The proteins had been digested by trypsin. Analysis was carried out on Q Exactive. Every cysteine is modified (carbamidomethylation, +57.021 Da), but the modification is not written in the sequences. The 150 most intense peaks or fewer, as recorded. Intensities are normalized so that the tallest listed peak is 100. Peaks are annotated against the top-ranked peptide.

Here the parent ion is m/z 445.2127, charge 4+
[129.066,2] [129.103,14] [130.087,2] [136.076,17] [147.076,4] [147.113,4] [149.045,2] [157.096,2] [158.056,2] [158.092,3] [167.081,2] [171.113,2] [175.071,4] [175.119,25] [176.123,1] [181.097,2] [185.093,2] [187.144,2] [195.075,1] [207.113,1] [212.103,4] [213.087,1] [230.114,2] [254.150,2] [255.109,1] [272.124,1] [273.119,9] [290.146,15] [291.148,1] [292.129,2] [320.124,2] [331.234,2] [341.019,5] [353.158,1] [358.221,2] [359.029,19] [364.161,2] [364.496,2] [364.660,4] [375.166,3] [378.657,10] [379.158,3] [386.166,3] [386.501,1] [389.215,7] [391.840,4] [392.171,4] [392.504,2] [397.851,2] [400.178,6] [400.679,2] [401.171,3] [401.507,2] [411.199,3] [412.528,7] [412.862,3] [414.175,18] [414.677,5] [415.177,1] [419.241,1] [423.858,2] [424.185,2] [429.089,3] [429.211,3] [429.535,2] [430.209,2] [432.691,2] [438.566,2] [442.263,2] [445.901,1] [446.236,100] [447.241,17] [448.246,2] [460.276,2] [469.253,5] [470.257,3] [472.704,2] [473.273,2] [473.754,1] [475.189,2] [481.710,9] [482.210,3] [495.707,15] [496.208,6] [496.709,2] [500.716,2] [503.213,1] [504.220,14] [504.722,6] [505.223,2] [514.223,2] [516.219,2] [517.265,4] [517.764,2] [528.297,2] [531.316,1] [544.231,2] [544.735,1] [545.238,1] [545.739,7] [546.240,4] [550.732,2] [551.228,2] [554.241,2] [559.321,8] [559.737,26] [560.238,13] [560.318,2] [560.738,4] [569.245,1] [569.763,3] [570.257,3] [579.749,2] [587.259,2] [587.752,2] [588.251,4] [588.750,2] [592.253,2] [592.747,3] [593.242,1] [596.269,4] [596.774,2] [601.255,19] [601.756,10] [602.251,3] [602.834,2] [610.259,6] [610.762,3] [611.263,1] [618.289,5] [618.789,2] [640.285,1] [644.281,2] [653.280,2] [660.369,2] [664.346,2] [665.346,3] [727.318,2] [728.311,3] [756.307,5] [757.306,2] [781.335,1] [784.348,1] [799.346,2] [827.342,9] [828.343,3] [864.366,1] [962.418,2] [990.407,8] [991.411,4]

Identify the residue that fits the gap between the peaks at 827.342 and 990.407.
They sit 163.065 apart, and that matches tyrosine (Y) (residue mass 163.063).

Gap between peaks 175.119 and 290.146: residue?
The gap comes to 115.027. The residue that fits is aspartate (D), residue mass 115.027.

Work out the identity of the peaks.
mz,ion
559.74,b10 2+
175.12,y1
414.18,b8 2+
136.08,immonium Y
290.15,y2
495.71,b9 2+
129.10,internal GV-CO
560.24,b10 2+ 13C
378.66,b7 2+
273.12,y2-NH3
827.34,b8
559.32,y5
990.41,b9
389.22,y3
496.21,b9 2+ 13C
610.26,b11 2+
414.68,b8 2+ 13C
756.31,b7
147.08,a2
212.10,internal QT-H2O
175.07,b2
560.74,b10 2+ 13C2
991.41,b9 13C
379.16,b7 2+ 13C
610.76,b11 2+ 13C
429.21,y4-NH3
828.34,b8 13C
158.09,y1-NH3
728.31,a7
475.19,b4
157.10,internal GV
757.31,b7 13C
292.13,internal YQ
550.73,b10-H2O 2+
496.71,b9 2+ 13C2
230.11,internal QT
171.11,internal LG
560.32,y5 13C
660.37,y6
799.35,a8
320.12,b3-H2O
551.23,b10-H2O 2+ 13C
430.21,y4-NH3 13C
962.42,a9
291.15,y2 13C
176.12,y1 13C
272.12,internal GVD
415.18,b8 2+ 13C2
353.16,internal SGHA
611.26,b11 2+ 13C2

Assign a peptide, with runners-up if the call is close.
#1 SSYHSGHAYQTLGVDR: 0.99

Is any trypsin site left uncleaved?
Missed sites: 0.

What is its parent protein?
Sulfatase-like hydrolase/transferase (GPY51_16765, A0A6L9JM76), residues 320 to 335.

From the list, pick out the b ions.
b2, b4, b7, b8, b9, b10 and b11.